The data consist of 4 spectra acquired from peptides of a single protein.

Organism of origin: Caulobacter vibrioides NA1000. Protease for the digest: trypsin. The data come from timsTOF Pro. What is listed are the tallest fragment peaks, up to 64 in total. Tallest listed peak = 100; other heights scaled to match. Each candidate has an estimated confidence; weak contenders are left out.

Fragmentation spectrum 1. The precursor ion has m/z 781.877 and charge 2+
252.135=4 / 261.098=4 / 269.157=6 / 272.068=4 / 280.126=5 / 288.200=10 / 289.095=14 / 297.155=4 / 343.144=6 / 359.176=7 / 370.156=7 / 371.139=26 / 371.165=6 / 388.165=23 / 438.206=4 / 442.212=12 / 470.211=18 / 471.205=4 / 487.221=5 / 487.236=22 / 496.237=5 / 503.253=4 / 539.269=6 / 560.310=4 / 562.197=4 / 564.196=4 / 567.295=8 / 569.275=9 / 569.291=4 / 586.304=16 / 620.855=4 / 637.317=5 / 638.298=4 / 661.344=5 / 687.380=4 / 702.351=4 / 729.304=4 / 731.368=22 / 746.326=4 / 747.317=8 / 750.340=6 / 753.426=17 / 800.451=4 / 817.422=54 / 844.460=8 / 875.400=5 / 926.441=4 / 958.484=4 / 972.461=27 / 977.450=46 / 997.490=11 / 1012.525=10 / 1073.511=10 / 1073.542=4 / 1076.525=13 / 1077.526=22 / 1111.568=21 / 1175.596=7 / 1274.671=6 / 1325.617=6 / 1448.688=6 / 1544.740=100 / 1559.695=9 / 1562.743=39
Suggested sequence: QC[+57.0215]VVVC[+57.0215]PM[+15.9949]GIDIR
How sure: 0.99
Interpreted peaks: y7 817.422, y8 977.450, prec 1562.743, b3-NH3 371.139, b3 388.165, b4 487.236, b4-NH3 470.211, y7-CH4SO 753.426, b5 586.304, b2 289.095, y9 1076.525, y2 288.200, y9-CH4SO 1012.525, b5-NH3 569.275, b3-H2O 370.156, y10 1175.596, C[+57.0215]VV internal 359.176, y11 1274.671, a2 261.098, y6-H2O 702.351, b6-NH3 729.304, b2-NH3 272.068, b6 746.326

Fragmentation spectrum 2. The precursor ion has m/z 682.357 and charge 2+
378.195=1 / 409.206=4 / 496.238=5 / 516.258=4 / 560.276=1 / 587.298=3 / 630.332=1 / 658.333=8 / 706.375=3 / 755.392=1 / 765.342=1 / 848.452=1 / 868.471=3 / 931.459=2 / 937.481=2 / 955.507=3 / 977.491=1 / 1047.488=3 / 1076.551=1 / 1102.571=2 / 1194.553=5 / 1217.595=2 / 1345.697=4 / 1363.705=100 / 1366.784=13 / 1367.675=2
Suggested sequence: MRLDAAPLSFDK
How sure: 0.99
Interpreted peaks: prec 1363.705, b6 658.333, y4 496.238, y3 409.206, b4 516.258, b9 955.507, y6 706.375, b8 868.471, b5 587.298, b11 1217.595, b9-H2O 937.481, b10 1102.571, y10 1076.551, b7 755.392, y8 848.452, b7++ 378.195

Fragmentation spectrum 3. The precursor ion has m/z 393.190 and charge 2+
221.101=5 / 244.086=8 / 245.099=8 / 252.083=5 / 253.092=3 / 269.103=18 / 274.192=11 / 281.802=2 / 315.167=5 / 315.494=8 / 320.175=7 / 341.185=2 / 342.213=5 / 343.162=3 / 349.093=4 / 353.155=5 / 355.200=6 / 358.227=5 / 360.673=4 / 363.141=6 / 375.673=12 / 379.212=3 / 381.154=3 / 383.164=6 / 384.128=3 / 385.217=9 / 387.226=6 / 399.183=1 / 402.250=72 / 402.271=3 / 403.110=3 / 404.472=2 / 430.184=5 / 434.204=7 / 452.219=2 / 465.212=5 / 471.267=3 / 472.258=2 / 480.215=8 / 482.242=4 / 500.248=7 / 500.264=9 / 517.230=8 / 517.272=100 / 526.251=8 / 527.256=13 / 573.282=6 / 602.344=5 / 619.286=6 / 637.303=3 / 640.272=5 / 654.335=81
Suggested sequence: MHDGAVR
How sure: 0.95
Interpreted peaks: y5 517.272, y6 654.335, y4 402.250, b2 269.103, y2 274.192, y4-NH3 385.217, y5-NH3 500.248, DGAV internal 343.162, b3 384.128, y6-NH3 637.303, HDGA internal 381.154, HD internal 253.092

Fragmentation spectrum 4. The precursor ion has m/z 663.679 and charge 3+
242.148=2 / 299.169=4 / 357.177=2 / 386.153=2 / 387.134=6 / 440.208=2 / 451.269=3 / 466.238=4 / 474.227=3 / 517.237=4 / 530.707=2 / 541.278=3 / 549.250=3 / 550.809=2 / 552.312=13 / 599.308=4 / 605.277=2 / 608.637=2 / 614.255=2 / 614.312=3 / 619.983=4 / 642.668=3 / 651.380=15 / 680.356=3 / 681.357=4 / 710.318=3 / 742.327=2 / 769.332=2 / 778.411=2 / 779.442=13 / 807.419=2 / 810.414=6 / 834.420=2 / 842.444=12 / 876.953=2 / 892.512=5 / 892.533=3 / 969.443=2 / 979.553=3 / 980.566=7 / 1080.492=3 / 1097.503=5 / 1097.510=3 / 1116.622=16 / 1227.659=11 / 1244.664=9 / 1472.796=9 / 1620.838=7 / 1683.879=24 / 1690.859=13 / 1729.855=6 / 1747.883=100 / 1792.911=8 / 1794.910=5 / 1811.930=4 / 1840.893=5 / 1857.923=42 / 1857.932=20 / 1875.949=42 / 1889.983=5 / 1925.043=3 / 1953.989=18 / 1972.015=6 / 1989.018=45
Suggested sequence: IQGAM[+15.9949]LDQHSLQVTYLR
How sure: 0.99
Interpreted peaks: y15 1747.883, prec 1989.018, y16-H2O 1857.923, y16 1875.949, y15-CH4SO 1683.879, y9 1116.622, y5 651.380, y14 1690.859, y4 552.312, y6 779.442, y10-NH3 1227.659, y10 1244.664, y12 1472.796, y13++ 810.414, y15-H2O 1729.855, b10 1097.503, b3 299.169, y16-CH4SO 1811.930, b7-CH4SO 681.357, QHSL internal 466.238, b5 517.237, y7 892.533, b10++ 549.250, y11++ 680.356, b10-NH3 1080.492, y8 979.553, y3 451.269, LDQ internal 357.177, b2 242.148, y13-CH4SO++ 778.411

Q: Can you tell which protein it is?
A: Polyferredoxin protein fixG (fixG, A0A0H3C861).

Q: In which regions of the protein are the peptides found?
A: MRLDAAPLSFDK (158-169), IQGAMLDQHSLQVTYLR (246-262), QCVVVCPMGIDIR (288-300), MHDGAVR (396-402).

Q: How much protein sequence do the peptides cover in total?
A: 49 of 496 residues (10%).